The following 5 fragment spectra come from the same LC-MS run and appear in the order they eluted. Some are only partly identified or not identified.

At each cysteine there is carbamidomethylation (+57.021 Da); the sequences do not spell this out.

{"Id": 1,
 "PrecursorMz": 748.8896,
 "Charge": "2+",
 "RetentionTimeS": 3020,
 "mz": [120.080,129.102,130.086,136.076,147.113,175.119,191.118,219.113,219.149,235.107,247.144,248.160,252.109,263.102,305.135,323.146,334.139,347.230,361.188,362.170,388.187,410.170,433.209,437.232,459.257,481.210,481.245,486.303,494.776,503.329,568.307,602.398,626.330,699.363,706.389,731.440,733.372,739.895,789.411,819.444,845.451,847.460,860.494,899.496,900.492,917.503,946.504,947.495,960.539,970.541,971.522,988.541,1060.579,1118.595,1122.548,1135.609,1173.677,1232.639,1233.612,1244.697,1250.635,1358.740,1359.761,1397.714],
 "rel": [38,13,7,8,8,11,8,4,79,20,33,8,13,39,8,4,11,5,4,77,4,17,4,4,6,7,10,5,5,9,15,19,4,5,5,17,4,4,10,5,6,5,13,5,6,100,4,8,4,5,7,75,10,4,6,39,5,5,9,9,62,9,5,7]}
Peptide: VFDFAGEEVRVTK
Assignment confidence: confident, 99%
Peak labels:
- y1 +K, 147.113
- y2 +T, 248.160
- y3 +V, 347.230
- y4 +R, 503.329
- y5 +V, 602.398
- y6 +E, 731.440
- y8 +GE, 917.503
- y8 2+, 459.257
- y9 +A, 988.541
- y9 2+, 494.776
- y10 +F, 1135.609
- y10 2+, 568.307
- y11 +D, 1250.635
- y12 +F, 1397.714
- b2 +VF, 247.144
- b3 +D, 362.170
- y1-H2O, 129.102
- y1-NH3, 130.086
- y4-NH3, 486.303
- y8-H2O, 899.496
- y9-NH3, 971.522
- y11-NH3, 1233.612
- a2, 219.149
- internal-FA-CO, 191.118
- internal-FA, 219.113
- internal-FD-CO, 235.107
- internal-FD, 263.102
- internal-DFA, 334.139
- internal-FDF, 410.170
- internal-FDFA, 481.210
- immonium F, 120.080

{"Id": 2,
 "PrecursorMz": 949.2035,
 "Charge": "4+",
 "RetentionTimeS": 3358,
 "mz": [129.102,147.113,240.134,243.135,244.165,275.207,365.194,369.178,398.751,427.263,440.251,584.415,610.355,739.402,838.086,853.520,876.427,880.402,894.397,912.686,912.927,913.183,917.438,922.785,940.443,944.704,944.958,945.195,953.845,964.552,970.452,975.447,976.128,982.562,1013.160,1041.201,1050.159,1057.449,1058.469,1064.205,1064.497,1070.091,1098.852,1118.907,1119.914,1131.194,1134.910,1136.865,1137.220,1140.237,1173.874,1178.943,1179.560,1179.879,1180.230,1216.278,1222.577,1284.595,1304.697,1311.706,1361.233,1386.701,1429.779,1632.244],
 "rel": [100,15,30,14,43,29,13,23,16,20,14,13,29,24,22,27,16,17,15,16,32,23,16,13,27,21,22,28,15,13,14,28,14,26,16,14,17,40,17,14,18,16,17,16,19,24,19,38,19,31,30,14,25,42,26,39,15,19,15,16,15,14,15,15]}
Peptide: KQELEEICHDLEARVEEEEERCQHLQAEKK picked at isotope +1
Assignment confidence: tentative, 60%
Peak labels:
- y1 +K, 147.113
- y2 +K, 275.207
- y26 3+, 1098.852
- y28 3+ +EL, 1179.560
- b14 2+, 876.427
- y1-H2O, 129.102
- b2-NH3, 240.134
- b3-NH3, 369.178
- b15-NH3 2+, 917.438
- p-NH3 4+, 944.704
- p-NH3 4+ isotope, 944.958

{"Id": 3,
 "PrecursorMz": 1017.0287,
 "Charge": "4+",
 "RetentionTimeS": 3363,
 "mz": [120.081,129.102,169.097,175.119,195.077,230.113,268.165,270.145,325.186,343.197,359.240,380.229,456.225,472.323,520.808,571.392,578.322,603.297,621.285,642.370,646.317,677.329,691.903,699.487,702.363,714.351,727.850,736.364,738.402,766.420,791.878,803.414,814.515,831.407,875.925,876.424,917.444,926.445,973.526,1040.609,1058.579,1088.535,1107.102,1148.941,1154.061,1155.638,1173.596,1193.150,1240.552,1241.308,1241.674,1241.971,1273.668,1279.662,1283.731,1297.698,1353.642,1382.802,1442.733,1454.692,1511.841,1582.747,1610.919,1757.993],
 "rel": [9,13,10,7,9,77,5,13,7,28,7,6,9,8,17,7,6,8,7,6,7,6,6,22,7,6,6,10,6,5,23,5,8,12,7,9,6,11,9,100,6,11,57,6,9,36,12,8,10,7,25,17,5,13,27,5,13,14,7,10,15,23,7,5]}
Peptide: TQLYDKQREEYQPATPGLGMFVEVKDPEDKVILAR picked at isotope +1
Assignment confidence: fairly confident, 90%
Peak labels:
- y1 +R, 175.119
- y3 +LA, 359.240
- y4 +I, 472.323
- y5 +V, 571.392
- y6 +K, 699.487
- y7 +D, 814.515
- y9 +PE, 1040.609
- y9 2+, 520.808
- y10 +D, 1155.638
- y10 2+, 578.322
- y11 +K, 1283.731
- y11 2+, 642.370
- y12 +V, 1382.802
- y12 2+, 691.903
- y13 +E, 1511.841
- y14 +V, 1610.919
- y15 +F, 1757.993
- y17 2+ +GM, 973.526
- y19 2+ +GL, 1058.579
- y20 2+ +P, 1107.102
- y20 3+, 738.402
- y22 2+ +AT, 1193.150
- y23 2+ +P, 1241.674
- y32 3+, 1241.308
- b2 +TQ, 230.113
- b3 +L, 343.197
- b5 +YD, 621.285
- b10 2+, 646.317
- b11 +Y, 1454.692
- b11 2+, 727.850
- b12 +Q, 1582.747
- b12 2+, 791.878
- b14 2+ +PA, 875.925
- b15 2+ +T, 926.445
- b19 2+, 1088.535
- b20 2+ +M, 1154.061
- b3-H2O, 325.186
- b13-H2O 2+, 831.407
- b15-H2O 2+, 917.444
- internal-PA, 169.097
- internal-PGL, 268.165
- internal-PAT, 270.145
- internal-PGLGM, 456.225
- internal-PGLGMF, 603.297
- immonium F, 120.081
- b14 2+ isotope, 876.424

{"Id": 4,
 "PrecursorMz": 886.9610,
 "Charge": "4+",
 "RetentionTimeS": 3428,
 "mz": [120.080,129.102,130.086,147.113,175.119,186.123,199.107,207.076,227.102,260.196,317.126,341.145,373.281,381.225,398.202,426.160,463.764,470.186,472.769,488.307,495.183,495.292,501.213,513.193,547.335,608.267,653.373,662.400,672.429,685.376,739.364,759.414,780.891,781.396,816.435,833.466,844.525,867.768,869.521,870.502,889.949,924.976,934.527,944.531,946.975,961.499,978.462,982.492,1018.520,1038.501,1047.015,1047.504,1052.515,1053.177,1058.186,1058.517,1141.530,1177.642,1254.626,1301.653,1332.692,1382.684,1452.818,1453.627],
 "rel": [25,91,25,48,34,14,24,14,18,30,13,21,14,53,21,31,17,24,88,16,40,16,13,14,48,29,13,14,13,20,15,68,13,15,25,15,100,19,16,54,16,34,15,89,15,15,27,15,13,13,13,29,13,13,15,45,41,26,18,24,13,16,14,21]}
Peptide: RYKVPDGKPENEFAFNAEFKDKDFAIDIIK
Assignment confidence: confident, 99%
Peak labels:
- y1 +K, 147.113
- y2 +I, 260.196
- y3 +I, 373.281
- y4 +D, 488.307
- y6 +AI, 672.429
- y8 +DF, 934.527
- y10 +DK, 1177.642
- y11 2+ +K, 653.373
- y12 +F, 1452.818
- y22 3+, 867.768
- b4, 547.335
- b6 +PD, 759.414
- b7 +G, 816.435
- b8 +K, 944.531
- b8 2+, 472.769
- b13 2+, 780.891
- b15 2+ +AF, 889.949
- b16 2+ +N, 946.975
- b17 2+ +A, 982.492
- b18 2+ +E, 1047.015
- b27 3+, 1058.186
- y1-H2O, 129.102
- y1-NH3, 130.086
- b8-H2O 2+, 463.764
- b18-NH3 2+, 1038.501
- internal-PEN, 341.145
- internal-PDGK, 398.202
- internal-PENE, 470.186
- immonium F, 120.080
- b13 2+ isotope, 781.396
- b27 3+ isotope, 1058.517

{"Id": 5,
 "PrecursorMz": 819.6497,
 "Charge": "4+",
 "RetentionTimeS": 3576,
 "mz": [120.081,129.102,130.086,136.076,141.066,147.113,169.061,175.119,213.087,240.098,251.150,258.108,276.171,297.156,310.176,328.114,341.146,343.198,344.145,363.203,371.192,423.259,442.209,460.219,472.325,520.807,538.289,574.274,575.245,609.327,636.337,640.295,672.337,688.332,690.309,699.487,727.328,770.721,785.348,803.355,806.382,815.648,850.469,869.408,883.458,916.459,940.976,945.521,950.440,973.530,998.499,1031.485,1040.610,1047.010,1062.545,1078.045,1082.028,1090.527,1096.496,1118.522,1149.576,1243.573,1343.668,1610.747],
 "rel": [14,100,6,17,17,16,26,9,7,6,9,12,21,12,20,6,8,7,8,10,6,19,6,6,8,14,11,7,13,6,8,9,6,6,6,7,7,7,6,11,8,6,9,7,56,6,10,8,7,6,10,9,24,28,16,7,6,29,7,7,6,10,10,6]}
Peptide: (+42.01)-SGKYDLDFKSPDDPSRYISPDQLADLYK
Assignment confidence: fairly confident, 90%
Peak labels:
- y1 +K, 147.113
- y2 +Y, 310.176
- y3 +L, 423.259
- y4 +D, 538.289
- y5 +A, 609.327
- y7 +QL, 850.469
- y9 +PD, 1062.545
- y10 +S, 1149.576
- y15 2+, 883.458
- y16 2+ +D, 940.976
- y18 2+ +PD, 1047.010
- y19 2+ +S, 1090.527
- y1-H2O, 129.102
- y1-NH3, 130.086
- b2-H2O, 169.061
- b3-H2O, 297.156
- b4-H2O, 460.219
- b5-H2O, 575.245
- b6-H2O, 688.332
- b7-H2O, 803.355
- internal-PD, 213.087
- internal-FK, 276.171
- internal-PDD, 328.114
- internal-PDQ, 341.146
- internal-DLD, 344.145
- internal-FKS, 363.203
- internal-PDQLAD, 640.295
- immonium F, 120.081
- immonium Y, 136.076

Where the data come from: Taxon: Homo sapiens. Experimental condition: clinical group: histologically normal; time: fetal; material: ovary; extract: basic reversed-phase peptide fractionation; method: basic reversed-phase fractionation, LTQ Orbitrap Elite; fraction: 21. Protease used: trypsin. Dissociation method: HCD.